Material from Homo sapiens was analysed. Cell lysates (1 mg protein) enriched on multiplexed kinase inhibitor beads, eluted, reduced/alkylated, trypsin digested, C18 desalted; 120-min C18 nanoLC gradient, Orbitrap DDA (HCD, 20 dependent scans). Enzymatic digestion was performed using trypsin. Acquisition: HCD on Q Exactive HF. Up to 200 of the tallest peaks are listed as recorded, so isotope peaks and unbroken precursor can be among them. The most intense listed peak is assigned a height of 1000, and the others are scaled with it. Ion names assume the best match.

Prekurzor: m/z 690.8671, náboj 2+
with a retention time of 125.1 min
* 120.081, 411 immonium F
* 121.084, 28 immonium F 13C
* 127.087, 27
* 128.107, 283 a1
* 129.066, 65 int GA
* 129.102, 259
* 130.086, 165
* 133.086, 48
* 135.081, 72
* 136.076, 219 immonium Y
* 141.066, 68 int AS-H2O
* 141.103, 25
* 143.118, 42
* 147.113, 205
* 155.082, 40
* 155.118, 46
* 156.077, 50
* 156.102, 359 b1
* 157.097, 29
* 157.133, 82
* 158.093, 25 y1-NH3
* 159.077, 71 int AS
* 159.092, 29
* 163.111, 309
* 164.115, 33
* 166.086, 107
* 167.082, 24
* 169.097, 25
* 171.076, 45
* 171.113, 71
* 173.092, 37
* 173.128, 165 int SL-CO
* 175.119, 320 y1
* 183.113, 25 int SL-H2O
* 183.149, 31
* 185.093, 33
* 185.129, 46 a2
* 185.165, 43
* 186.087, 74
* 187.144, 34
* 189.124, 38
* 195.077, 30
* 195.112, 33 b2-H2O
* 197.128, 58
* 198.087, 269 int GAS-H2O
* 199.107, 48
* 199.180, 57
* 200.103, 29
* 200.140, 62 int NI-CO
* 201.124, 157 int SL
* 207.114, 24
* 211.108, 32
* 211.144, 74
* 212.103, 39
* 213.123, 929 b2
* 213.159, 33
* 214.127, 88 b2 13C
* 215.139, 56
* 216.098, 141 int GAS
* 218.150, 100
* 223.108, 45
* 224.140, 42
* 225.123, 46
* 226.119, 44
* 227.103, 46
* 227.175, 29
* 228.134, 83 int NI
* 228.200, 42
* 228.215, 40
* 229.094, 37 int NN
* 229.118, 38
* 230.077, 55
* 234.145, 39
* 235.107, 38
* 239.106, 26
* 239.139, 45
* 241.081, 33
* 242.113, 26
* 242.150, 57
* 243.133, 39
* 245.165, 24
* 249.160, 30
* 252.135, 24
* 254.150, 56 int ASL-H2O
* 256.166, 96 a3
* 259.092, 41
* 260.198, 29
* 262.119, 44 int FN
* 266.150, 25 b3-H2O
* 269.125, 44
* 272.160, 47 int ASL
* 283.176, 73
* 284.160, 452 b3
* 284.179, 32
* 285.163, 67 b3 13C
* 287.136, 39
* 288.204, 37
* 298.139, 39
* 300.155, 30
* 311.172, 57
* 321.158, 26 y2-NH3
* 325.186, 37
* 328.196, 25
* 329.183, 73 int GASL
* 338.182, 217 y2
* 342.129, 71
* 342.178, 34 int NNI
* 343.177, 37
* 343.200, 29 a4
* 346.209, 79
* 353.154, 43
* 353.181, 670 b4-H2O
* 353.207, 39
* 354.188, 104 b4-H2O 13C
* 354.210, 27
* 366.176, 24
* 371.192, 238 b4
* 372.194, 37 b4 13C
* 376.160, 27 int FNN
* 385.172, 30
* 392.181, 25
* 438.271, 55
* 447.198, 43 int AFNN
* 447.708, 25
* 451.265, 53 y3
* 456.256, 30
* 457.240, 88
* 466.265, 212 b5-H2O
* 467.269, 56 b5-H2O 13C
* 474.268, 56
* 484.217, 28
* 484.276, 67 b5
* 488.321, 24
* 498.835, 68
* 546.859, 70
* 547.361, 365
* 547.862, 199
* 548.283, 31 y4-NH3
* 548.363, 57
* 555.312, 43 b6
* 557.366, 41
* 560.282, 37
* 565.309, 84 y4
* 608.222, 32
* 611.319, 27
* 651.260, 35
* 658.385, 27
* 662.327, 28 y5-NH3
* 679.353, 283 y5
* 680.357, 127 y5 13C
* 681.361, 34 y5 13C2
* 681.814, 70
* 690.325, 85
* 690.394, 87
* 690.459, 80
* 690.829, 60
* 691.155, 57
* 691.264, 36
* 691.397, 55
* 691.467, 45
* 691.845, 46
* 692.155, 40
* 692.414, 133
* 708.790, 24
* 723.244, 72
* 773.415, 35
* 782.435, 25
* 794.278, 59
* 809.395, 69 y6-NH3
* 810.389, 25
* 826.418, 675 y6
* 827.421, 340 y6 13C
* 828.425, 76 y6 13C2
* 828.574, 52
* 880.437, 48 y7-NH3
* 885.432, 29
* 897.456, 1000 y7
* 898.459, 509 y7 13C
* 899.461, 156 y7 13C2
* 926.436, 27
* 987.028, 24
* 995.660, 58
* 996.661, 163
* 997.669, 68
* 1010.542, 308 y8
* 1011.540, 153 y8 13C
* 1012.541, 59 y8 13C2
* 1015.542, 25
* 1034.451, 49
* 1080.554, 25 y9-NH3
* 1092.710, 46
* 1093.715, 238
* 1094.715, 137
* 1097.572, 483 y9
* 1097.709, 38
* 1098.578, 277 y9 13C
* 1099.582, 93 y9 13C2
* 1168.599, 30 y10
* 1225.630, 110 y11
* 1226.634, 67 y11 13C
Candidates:
1. (ac)-LGASLAFNNIYR 90%
Molecular formula: C63H97N17O18
Theoretical neutral mass: 1379.7197 Da
Precursor error: -0.1 ppm
Backbone bonds with an ion: 11 of 11
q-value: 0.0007
From protein: DNA-dependent protein kinase catalytic subunit (PRKDC, P78527)
Organism: Homo sapiens